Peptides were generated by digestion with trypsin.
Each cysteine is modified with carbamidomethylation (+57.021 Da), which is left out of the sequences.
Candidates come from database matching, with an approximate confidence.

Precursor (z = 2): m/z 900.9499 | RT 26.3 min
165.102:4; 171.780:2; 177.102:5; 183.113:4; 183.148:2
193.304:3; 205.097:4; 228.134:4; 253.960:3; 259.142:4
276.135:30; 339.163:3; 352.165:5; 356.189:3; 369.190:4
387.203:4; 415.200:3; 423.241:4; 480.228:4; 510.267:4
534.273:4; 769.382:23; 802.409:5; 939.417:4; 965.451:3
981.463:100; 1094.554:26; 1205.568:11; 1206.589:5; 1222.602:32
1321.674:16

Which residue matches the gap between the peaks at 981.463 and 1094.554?
Here the gap is 113.091, a match for leucine or isoleucine (L/I) with its residue mass of 113.084.

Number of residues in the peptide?
Number of residues: 16.

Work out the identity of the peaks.
- y4, 510.27
- y7, 769.38
- y9, 981.46
- y10, 1094.55
- y11, 1222.60
- y12, 1321.67
- b2, 205.10
- b3, 352.17
- b4, 480.23
- y2-NH3, 259.14
- a2, 177.10
- int. QV, 228.13
- int. FQ, 276.14
- int. QVQ, 356.19

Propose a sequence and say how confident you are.
GFFQVQLPDGTTAYTR (prob. 99%)